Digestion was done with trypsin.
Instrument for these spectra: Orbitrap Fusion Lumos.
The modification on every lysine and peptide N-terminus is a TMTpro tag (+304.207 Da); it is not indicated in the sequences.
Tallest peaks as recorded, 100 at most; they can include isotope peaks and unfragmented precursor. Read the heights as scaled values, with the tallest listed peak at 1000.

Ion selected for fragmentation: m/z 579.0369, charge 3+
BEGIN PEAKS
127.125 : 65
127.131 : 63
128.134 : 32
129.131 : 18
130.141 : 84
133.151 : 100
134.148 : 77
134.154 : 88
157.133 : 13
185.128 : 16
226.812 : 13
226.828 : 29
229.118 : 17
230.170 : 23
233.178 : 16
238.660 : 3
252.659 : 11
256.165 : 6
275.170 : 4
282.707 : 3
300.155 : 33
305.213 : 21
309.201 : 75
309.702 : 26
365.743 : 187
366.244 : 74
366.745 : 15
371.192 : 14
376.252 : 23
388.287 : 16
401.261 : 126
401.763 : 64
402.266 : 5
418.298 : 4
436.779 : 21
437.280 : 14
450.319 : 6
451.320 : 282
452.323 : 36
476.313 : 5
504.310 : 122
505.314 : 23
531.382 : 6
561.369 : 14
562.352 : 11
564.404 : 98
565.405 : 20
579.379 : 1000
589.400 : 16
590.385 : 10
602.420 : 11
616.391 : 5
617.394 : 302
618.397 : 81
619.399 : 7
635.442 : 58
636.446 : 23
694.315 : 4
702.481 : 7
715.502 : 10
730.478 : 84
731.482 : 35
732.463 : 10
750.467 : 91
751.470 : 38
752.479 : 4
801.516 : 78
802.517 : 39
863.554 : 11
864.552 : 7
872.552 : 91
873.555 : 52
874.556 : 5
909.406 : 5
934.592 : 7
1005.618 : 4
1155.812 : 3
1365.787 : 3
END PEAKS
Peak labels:
- y1, 451.320
- y2, 564.404
- y2++, 282.707
- y3, 635.442
- y4, 750.467
- y5, 863.554
- y6, 934.592
- y7, 1005.618
- b1, 376.252
- b2, 504.310
- b3, 617.394
- b4, 730.478
- b5, 801.516
- b6, 872.552
- y4-H2O, 732.463
- a2, 476.313
- a3, 589.400
- a4, 702.481
- internal LA-CO, 157.133
- internal LA, 185.128
- internal ID, 229.118
- internal LAA, 256.165
- internal AID, 300.155
- internal AAID, 371.192
- intact tag, 305.213
- reporter ion, 127.125
- reporter ion, 127.131
- reporter ion, 128.134
- reporter ion, 129.131
- reporter ion, 130.141
- reporter ion, 133.151
- reporter ion, 134.148
- reporter ion, 134.154
- y1 M+1, 452.323
- b2 M+1, 505.314
- y2 M+1, 565.405
- b3 M+1, 618.397
- b3 M+2, 619.399
- y3 M+1, 636.446
- b4 M+1, 731.482
- y4 M+1, 751.470
- y4 M+2, 752.479
- b5 M+1, 802.517
- y5 M+1, 864.552
- b6 M+1, 873.555
- b6 M+2, 874.556
Ranked matches: {"AQLLAAIDALK": 0.99}
PTMs: only the fixed ones; Error: -0.7 ppm; Matched intensity: 56%; Bond coverage: 10 of 10; Neutral mass: 1734.089 Da